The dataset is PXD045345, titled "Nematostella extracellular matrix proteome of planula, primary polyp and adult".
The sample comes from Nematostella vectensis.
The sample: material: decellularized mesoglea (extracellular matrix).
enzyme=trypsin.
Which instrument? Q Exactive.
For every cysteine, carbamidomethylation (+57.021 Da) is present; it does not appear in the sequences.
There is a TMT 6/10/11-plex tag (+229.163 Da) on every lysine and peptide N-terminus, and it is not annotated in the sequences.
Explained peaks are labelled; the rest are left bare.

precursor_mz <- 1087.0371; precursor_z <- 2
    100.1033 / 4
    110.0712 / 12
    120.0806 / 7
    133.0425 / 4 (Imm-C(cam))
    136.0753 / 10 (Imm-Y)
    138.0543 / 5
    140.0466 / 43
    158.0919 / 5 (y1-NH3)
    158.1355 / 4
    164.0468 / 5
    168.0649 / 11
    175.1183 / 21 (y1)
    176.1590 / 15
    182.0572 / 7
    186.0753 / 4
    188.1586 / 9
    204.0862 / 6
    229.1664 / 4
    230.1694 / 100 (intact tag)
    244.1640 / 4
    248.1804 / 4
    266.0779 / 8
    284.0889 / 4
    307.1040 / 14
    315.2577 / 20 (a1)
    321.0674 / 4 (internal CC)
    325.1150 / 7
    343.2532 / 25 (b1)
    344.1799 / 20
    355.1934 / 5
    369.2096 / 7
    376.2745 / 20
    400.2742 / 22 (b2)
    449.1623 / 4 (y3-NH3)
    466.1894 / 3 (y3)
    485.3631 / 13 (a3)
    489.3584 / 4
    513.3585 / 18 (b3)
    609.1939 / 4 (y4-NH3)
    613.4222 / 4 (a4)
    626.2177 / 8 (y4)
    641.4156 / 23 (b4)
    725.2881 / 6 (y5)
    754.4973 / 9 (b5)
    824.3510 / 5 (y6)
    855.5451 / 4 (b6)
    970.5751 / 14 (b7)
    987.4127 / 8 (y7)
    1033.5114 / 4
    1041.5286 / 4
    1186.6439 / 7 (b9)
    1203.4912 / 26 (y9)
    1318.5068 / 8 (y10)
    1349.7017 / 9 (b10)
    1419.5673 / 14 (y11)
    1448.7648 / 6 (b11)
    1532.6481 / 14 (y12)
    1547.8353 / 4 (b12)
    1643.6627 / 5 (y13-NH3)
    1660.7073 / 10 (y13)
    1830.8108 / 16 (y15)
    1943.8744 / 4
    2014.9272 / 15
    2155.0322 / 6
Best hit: IGIQLTDSEYVVCCMR
How sure: confident
Modified residues: only the fixed ones
Precursor error: +0.7 ppm
Backbone bonds with an ion: 13 of 15
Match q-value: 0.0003
Neutral mass: 2172.060 Da
Stretches of unproven order: S8-E9, C14-M15